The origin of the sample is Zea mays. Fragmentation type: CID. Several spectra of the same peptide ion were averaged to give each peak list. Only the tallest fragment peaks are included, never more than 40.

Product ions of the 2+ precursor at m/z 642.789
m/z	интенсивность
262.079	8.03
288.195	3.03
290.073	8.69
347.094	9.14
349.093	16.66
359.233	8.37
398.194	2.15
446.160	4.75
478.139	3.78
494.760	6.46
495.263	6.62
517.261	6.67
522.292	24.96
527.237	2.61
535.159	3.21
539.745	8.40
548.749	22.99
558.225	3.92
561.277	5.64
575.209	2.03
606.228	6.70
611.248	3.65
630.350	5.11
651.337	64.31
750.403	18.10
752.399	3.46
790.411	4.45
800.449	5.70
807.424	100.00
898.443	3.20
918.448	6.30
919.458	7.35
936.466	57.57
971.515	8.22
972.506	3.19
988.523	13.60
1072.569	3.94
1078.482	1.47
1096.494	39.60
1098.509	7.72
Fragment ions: 288.195 = y2 +LR; 359.233 = y3 +A; 522.292 = y4 +Y; 651.337 = y5 +E; 750.403 = y6 +V; 807.424 = y7 +G; 936.466 = y8 +E; 1096.494 = y9 +C[Carbamidomethyl]; 548.749 = y9 2+; 349.093 = b3 +GMC[Carbamidomethyl]; 478.139 = b4 +E; 535.159 = b5 +G; 790.411 = y7-NH3; 918.448 = y8-H2O; 1078.482 = y9-H2O; 539.745 = y9-H2O 2+; 262.079 = internal C[Carbamidomethyl]E-CO; 290.073 = internal C[Carbamidomethyl]E; 347.094 = internal C[Carbamidomethyl]EG; 446.160 = internal C[Carbamidomethyl]EGV; 919.458 = y8-H2O isotope
Candidates:
  GMC[Carbamidomethyl]EGVEYALR - very strong, 99%
Chemical formula: C53H85N15O18S2 | Theoretical neutral mass: 1283.5638 Da | Backbone bonds with an ion: 8 of 10 | Stretches of unproven order: G1-M2, L10-R11